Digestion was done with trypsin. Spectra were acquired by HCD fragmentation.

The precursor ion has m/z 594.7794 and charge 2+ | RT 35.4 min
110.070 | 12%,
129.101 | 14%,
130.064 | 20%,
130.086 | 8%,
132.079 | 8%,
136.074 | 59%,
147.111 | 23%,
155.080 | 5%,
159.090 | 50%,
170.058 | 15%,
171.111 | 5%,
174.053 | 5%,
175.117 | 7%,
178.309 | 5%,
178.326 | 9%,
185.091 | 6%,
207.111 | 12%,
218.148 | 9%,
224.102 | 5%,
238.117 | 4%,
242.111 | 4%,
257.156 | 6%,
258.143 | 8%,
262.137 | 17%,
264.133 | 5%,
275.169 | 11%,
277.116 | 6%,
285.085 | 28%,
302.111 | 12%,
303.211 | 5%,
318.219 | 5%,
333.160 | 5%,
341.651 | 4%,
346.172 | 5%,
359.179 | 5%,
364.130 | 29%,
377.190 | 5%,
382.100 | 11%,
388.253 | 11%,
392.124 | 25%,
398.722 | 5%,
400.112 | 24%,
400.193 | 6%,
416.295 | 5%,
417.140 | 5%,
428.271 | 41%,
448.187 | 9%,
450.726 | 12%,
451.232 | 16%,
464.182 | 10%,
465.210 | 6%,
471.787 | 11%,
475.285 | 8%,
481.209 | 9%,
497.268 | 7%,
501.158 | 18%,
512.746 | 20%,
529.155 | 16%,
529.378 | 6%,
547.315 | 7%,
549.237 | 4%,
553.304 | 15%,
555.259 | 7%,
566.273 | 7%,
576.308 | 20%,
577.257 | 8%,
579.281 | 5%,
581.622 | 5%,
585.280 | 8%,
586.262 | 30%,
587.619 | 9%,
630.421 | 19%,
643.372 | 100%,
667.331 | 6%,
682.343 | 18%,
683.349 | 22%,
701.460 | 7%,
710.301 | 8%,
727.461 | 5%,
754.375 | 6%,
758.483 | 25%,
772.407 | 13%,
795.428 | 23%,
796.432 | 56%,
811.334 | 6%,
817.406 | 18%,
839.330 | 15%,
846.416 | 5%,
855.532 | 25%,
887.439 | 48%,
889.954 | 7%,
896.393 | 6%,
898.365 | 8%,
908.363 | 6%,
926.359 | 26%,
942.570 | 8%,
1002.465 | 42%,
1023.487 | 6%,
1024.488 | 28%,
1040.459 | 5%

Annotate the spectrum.
147.111 -> y1 +K | 275.169 -> y2 +Q | 388.253 -> y3 +I | 475.285 -> y4 +S | 643.372 -> y6 +PA | 772.407 -> y7 +E | 887.439 -> y8 +D | 1002.465 -> y9 +D | 302.111 -> b2 +WD | 417.140 -> b3 +D | 129.101 -> y1-H2O | 130.086 -> y1-NH3 | 257.156 -> y2-H2O | 258.143 -> y2-NH3 | 586.262 -> precursor-NH3++ | 497.268 -> internal-PASIQ | 159.090 -> Imm-W

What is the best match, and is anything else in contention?
WDDEPASIQK, probability 99%